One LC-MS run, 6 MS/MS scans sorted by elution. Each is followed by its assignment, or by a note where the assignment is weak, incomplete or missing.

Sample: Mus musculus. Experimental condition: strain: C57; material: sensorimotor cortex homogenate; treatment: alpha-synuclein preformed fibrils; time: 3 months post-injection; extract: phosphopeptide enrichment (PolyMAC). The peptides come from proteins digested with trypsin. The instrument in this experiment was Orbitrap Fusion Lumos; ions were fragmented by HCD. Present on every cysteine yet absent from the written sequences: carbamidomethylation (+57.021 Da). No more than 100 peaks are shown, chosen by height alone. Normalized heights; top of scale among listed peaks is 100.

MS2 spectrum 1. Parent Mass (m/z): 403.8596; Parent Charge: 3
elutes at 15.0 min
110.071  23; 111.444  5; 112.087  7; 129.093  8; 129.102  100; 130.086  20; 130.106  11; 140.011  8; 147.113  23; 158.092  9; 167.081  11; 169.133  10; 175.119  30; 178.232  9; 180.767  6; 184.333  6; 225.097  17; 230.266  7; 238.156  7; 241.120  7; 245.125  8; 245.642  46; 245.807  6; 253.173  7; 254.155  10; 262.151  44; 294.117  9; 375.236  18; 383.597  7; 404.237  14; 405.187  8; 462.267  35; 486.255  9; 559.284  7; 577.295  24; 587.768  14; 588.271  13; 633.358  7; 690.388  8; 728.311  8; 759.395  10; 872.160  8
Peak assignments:
110.07: immonium H
112.09: immonium R-NH3
158.09: y1-NH3
175.12: y1
245.13: y2-NH3
262.15: y2
375.24: y3
462.27: y4
559.28: y5-H2O
577.30: y5
759.40: y7-H3PO4
First choice: KSHS(ph)LDSLSR
Assignment confidence: 0.60
Alternative assignments: KS(ph)HSLDSLSR 0.35
These differ only in where the modification sits.

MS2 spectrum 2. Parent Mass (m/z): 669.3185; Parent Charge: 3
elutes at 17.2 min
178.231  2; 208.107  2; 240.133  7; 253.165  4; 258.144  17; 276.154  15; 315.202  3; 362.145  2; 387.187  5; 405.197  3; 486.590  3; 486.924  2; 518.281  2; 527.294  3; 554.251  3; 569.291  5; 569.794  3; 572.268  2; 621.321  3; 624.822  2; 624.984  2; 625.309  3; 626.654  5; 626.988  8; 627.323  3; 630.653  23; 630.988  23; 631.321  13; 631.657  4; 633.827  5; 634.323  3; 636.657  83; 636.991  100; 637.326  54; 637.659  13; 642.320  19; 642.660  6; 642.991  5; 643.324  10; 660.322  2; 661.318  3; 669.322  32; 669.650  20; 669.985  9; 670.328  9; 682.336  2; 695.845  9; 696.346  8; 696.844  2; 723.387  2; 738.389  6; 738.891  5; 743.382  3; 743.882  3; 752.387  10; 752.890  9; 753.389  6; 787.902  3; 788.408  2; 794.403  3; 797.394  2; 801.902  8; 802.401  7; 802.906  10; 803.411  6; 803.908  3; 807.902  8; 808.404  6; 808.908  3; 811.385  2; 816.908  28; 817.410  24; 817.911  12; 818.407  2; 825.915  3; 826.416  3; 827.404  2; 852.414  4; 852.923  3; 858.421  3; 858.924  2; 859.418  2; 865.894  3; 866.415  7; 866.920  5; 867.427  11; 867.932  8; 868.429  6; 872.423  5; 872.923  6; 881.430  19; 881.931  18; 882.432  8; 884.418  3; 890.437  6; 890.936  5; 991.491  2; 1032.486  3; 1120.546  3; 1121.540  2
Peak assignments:
253.17: b2-NH3
258.14: y2-H2O
276.15: y2
387.19: y3-H2O
405.20: y3
518.28: y4
527.29: b4
569.29: b10²⁺
569.79: b10²⁺ isotope
633.83: y12-H3PO4²⁺
634.32: y12-H3PO4²⁺ isotope
636.66: p-H3PO4³⁺
636.99: p-H3PO4³⁺ isotope
637.33: p-H3PO4³⁺ 2nd isotope
637.66: p-H3PO4³⁺ 3rd isotope
642.32: b5
643.32: b5 isotope
695.85: b13-H3PO4²⁺
696.35: b13-H3PO4²⁺ isotope
696.84: b13-H3PO4²⁺ 2nd isotope
752.39: b14-H3PO4²⁺
752.89: b14-H3PO4²⁺ isotope
753.39: b14-H3PO4²⁺ 2nd isotope
816.91: b15-H3PO4²⁺
817.41: b15-H3PO4²⁺ isotope
817.91: b15-H3PO4²⁺ 2nd isotope
818.41: b15-H3PO4²⁺ 3rd isotope
827.40: b7
865.89: b15²⁺
866.42: b8-H2O
881.43: b16-H3PO4²⁺
881.93: b16-H3PO4²⁺ isotope
882.43: b16-H3PO4²⁺ 2nd isotope
884.42: b8
1120.55: b10-NH3
1121.54: b10-NH3 isotope
First choice: IRQEDGQGPRPS(ph)SIEEK
Assignment confidence: 0.50
Alternative assignments: IRQEDGQGPRPSS(ph)IEEK 0.45
These differ only in where the modification sits.

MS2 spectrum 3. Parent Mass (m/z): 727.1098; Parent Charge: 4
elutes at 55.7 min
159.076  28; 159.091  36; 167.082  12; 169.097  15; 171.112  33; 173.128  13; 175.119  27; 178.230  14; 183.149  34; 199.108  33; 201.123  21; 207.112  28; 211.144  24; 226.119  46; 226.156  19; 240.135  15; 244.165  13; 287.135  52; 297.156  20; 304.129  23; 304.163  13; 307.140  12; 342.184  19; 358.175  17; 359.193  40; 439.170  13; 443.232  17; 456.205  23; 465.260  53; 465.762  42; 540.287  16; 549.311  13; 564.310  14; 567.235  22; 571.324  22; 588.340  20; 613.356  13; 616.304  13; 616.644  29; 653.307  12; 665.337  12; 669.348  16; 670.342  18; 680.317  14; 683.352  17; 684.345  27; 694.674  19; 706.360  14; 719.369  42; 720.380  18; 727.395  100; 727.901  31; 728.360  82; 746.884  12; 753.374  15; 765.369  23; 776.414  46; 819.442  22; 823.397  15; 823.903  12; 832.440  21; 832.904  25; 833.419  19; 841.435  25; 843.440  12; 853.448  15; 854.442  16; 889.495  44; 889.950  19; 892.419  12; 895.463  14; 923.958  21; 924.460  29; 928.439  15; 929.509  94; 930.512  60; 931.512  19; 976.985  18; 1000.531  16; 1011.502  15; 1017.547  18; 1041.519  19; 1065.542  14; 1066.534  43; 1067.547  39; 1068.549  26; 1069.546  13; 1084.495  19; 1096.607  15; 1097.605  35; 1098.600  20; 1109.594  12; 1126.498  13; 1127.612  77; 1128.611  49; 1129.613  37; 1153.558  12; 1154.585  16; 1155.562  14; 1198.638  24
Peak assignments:
159.08: b2
287.14: b3
297.16: int. PQA
342.18: int. PIM
358.18: b4
359.19: y3
443.23: int. TPIM
465.26: y8²⁺
465.76: y8²⁺ isotope
540.29: int. PTPIM
564.31: y10²⁺
571.32: int. PIMTK
588.34: y5
719.37: y6
929.51: y8
930.51: y8 isotope
931.51: y8 2nd isotope
1109.59: y10-H2O
1127.61: y10
1128.61: y10 isotope
1129.61: y10 2nd isotope
First choice: TGQAGSLSGSPKPFS(ph)PQAPTPIMTKPDK
Assignment confidence: 0.50
Alternative assignments: TGQAGSLSGS(ph)PKPFSPQAPTPIMTKPDK 0.20; TGQAGS(ph)LSGSPKPFSPQAPTPIMTKPDK 0.10; TGQAGSLS(ph)GSPKPFSPQAPTPIMTKPDK 0.10
These differ only in where the modification sits.

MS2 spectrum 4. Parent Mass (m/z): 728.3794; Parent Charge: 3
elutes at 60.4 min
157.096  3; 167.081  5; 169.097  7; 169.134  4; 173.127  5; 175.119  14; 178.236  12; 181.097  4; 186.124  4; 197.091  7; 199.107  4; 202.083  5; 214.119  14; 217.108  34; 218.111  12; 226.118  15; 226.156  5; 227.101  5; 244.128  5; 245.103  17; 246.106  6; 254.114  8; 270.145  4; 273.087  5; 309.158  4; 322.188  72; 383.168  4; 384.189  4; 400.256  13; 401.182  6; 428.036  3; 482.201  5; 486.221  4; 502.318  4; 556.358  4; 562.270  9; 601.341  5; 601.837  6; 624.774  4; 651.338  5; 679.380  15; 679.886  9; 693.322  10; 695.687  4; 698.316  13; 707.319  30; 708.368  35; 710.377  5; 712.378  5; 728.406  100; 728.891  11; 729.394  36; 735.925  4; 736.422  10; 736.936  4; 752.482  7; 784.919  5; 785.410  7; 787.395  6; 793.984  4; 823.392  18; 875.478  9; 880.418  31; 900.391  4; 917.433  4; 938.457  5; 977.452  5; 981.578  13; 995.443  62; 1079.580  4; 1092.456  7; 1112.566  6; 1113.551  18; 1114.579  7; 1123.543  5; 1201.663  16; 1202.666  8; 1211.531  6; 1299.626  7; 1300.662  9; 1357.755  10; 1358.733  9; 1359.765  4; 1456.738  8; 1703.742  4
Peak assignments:
186.12: a2
197.09: b2-NH3
214.12: b2
400.26: y4
556.36: y5
601.34: y11-H3PO4²⁺
601.84: y11-H3PO4²⁺ isotope
679.38: y13-H3PO4²⁺
679.89: y13-H3PO4²⁺ isotope
710.38: b7-H2O
735.93: y14-H3PO4²⁺
752.48: y7-H3PO4
784.92: y14²⁺
785.41: b8
981.58: y9-H3PO4
1079.58: y9
1201.66: y11-H3PO4
1202.67: y11-H3PO4 isotope
1299.63: y11
1357.76: y13-H3PO4
First choice: VNNSSLIGVGYTQT(ph)LRPGVK
Assignment confidence: 0.80
Alternative assignments: VNNSSLIGVGYT(ph)QTLRPGVK 0.10
These differ only in where the modification sits.

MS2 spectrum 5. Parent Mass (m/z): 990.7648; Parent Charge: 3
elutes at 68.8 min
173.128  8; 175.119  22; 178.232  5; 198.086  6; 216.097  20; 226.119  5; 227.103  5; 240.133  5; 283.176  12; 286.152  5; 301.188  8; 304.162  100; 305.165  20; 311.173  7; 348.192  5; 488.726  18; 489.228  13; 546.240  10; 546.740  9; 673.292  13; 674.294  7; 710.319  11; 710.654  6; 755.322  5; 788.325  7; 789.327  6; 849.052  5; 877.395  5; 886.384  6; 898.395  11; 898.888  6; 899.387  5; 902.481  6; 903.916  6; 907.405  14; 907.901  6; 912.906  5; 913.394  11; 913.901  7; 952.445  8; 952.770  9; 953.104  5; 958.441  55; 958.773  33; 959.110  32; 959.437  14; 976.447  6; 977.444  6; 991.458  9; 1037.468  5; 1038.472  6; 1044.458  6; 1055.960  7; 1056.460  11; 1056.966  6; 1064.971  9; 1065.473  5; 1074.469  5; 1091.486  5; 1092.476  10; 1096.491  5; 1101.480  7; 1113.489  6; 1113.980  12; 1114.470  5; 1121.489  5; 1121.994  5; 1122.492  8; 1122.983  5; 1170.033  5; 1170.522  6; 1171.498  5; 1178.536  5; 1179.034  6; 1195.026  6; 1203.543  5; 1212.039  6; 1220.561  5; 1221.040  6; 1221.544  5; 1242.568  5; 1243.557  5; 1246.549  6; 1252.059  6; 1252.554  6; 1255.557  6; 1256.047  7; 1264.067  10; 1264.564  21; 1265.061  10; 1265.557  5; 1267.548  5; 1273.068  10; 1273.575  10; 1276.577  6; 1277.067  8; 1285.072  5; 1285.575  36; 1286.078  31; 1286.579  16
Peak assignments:
175.12: y1
198.09: b3-H2O
216.10: b3
286.15: y2-H2O
304.16: y2
305.17: y2 isotope
311.17: b4-H2O
488.73: y8²⁺
489.23: y8²⁺ isotope
546.24: y9²⁺
546.74: y9²⁺ isotope
958.44: y8-H2O
959.44: y8-H2O isotope
976.45: y8
977.44: y8 isotope
1178.54: y20-H3PO4²⁺
1179.03: y20-H3PO4²⁺ isotope
1267.55: b23-H2O²⁺
1285.07: b24-H3PO4²⁺
First choice: AGSISTLDSLDFARYS(ph)DDGNRETDER
Assignment confidence: 0.40
Alternative assignments: AGSIS(ph)TLDSLDFARYSDDGNRETDER 0.25; AGSIST(ph)LDSLDFARYSDDGNRETDER 0.15
These differ only in where the modification sits.

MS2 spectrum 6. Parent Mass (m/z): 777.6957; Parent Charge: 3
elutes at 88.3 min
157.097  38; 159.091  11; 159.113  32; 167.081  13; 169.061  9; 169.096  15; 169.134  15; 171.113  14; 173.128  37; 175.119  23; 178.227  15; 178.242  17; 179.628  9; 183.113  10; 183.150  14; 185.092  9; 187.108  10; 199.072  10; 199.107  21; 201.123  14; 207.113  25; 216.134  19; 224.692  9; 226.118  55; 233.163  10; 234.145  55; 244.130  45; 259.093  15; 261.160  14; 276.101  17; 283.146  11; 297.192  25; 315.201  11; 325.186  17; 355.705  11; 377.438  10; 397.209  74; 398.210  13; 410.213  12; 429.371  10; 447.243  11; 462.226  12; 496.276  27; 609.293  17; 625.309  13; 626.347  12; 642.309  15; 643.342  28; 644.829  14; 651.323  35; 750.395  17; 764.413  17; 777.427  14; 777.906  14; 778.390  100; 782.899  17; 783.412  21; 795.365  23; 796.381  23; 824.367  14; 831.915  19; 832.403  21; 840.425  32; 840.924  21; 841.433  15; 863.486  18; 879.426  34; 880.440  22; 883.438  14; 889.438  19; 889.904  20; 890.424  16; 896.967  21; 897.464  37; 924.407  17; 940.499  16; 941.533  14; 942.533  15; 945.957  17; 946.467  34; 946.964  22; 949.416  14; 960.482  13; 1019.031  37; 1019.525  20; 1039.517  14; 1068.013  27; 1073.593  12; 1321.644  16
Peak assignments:
157.10: b2
199.11: y3²⁺
216.13: a3
226.12: b3-H2O
234.15: y2
244.13: b3
325.19: b4-H2O
397.21: y3
398.21: y3 isotope
496.28: y4
643.34: y5
945.96: y16-H3PO4²⁺
946.47: y16-H3PO4²⁺ isotope
946.96: y16-H3PO4²⁺ 2nd isotope
First choice: VGSVLDSRVS(ph)VDS(ph)NLFVYSK
Assignment confidence: 0.45
Alternative assignments: VGSVLDS(ph)RVSVDS(ph)NLFVYSK 0.25; VGSVLDS(ph)RVS(ph)VDSNLFVYSK 0.20
These differ only in where the modification sits.